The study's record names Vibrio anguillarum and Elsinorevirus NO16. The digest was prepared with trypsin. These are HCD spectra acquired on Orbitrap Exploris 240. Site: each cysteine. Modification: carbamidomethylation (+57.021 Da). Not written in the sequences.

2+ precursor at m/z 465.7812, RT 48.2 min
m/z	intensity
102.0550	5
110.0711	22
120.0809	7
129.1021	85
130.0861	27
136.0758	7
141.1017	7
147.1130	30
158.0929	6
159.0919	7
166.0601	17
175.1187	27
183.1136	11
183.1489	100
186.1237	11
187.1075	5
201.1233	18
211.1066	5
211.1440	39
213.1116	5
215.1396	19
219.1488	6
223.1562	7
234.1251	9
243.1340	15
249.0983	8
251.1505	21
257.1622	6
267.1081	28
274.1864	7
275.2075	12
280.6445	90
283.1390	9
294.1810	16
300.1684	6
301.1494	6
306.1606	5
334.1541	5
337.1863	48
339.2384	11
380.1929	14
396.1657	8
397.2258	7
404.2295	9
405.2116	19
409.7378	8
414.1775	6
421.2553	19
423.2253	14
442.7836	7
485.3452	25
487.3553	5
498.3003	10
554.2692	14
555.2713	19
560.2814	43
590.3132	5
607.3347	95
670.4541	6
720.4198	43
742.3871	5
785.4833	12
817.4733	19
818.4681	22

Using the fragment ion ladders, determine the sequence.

The precursor has m/z 465.7812 and charge 2+, which gives a neutral mass of 929.548 Da.

y ions, from the C-terminus, starting at water plus a proton (19.018):
y1 175.1187: +156.1009 = R
y2 274.1864: +99.0677 = V
y3 421.2553: +147.0689 = F
y4 607.3347: +186.0794 = W
y5 720.4198: +113.0851 = L/I
y6 817.4733: +97.0535 = P
The last y ion falls 113.08 short of MH+, which corresponds to L/I

The matched sequence, LPIWFVR, has a theoretical mass of 929.549 Da. These steps cannot tell L from I.

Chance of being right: 0.99
Labelled peaks:
Imm-F	120.0809
y1-NH3	158.0929
Imm-W	159.0919
y1	175.1187
a2	183.1489
b2	211.1440
y2-NH3	257.1622
y2	274.1864
internal-PIW	397.2258
y3-NH3	404.2295
y3	421.2553
y4-NH3	590.3132
y4	607.3347
y5	720.4198
y6	817.4733